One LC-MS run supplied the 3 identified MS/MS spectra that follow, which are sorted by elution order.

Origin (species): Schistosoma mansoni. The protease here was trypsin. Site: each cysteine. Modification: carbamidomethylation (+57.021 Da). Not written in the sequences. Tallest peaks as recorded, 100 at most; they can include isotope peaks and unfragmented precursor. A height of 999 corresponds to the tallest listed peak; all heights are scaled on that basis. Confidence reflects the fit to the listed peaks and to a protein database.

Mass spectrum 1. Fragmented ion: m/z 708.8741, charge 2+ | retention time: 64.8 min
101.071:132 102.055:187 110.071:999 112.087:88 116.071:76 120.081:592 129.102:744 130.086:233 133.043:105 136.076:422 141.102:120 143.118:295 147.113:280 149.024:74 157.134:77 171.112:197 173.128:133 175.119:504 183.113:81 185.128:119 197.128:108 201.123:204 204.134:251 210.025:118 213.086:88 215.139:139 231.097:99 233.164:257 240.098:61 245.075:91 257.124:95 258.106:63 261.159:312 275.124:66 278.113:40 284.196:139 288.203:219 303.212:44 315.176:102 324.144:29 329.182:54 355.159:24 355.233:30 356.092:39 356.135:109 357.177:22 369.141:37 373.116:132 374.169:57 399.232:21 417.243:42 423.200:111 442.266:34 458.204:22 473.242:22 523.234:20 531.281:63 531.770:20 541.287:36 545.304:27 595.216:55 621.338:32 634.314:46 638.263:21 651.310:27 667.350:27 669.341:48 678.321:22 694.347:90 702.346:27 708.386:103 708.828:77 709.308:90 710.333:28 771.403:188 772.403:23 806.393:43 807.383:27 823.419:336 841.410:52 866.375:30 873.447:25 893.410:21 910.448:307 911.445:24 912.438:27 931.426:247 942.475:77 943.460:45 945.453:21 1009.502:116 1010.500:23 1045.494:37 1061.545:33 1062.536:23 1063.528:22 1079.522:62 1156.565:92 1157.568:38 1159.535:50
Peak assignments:
* 175.12 = y1
* 541.29 = y4
* 823.42 = y7
* 910.45 = y8
* 1009.50 = y9
* 1156.57 = y10
* 261.16 = b2
* 806.39 = y7-NH3
* 893.41 = y8-NH3
* 233.16 = a2
* 101.07 = imm. Q
* 110.07 = imm. H
* 112.09 = imm. R-NH3
* 120.08 = imm. F
* 911.45 = y8 iso1
* 1010.50 = y9 iso1
* 1157.57 = y10 iso1
Sequences that fit:
  FLFVSPNAHQTR [99%]
Molecular formula: C65H97N19O17; Cleavages seen: 6 of 11

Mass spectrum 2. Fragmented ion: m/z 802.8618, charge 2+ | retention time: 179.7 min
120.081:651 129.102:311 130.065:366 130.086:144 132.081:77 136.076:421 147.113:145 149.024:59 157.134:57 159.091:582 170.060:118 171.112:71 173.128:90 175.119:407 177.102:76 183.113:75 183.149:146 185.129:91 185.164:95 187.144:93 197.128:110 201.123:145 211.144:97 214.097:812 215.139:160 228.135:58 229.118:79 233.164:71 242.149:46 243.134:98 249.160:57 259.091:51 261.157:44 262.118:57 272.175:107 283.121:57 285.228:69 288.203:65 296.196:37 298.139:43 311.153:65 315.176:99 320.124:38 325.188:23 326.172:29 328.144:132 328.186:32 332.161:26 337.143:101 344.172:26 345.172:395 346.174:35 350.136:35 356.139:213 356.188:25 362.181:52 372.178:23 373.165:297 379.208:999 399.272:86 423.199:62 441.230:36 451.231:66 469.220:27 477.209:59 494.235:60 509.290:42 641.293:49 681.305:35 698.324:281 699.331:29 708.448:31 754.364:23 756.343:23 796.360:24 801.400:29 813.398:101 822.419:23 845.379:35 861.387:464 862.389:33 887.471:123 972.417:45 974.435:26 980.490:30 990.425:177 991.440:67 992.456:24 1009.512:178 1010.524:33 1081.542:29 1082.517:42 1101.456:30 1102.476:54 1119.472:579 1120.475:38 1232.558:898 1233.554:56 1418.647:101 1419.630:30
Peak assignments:
* 175.12 = y1
* 379.21 = y3
* 494.24 = y4
* 698.32 = y6
* 861.39 = y7
* 990.43 = y8
* 1119.47 = y9
* 1232.56 = y10
* 1418.65 = y11
* 373.17 = b2
* 362.18 = y3-NH3
* 477.21 = y4-NH3
* 972.42 = y8-H2O
* 1101.46 = y9-H2O
* 345.17 = a2
* 215.14 = int(IE-CO)
* 243.13 = int(IE)
* 259.09 = int(EE)
* 320.12 = int(GFD)
* 350.14 = int(EYG)
* 372.18 = int(IEE)
* 120.08 = imm. F
* 136.08 = imm. Y
* 159.09 = imm. W
* 346.17 = a2 iso1
* 699.33 = y6 iso1
* 862.39 = y7 iso1
* 1120.48 = y9 iso1
* 1233.55 = y10 iso1
Sequences that fit:
  WWIEEYGFDGFR [99%]
Molecular formula: C79H97N17O20; Cleavages seen: 9 of 11

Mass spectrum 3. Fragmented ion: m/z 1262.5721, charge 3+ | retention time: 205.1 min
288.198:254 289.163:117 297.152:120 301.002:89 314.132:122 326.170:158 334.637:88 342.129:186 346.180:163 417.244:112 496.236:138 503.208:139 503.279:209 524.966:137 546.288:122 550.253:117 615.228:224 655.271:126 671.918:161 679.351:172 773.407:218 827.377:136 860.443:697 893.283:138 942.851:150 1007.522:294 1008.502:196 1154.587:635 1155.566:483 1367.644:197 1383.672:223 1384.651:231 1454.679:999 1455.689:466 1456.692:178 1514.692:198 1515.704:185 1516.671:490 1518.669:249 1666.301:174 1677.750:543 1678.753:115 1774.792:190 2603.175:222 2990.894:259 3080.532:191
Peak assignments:
* 288.20 = y2
* 417.24 = y3
* 546.29 = y4
* 773.41 = y6
* 860.44 = y7
* 1007.52 = y8
* 1154.59 = y9
* 1383.67 = y11
* 1514.69 = y12
* 1677.75 = y13
* 314.13 = int(PDT)
* 326.17 = int(DLP)
* 342.13 = int(PED)
* 615.23 = int(PEDASD)
* 1515.70 = y12 iso1
* 1678.75 = y13 iso1
Sequences that fit:
  AAQPEDASDLPDTSLPLDGSQYMNDFFSQVEEIR [90%]
Molecular formula: C163H245N41O61S; Cleavages seen: 10 of 33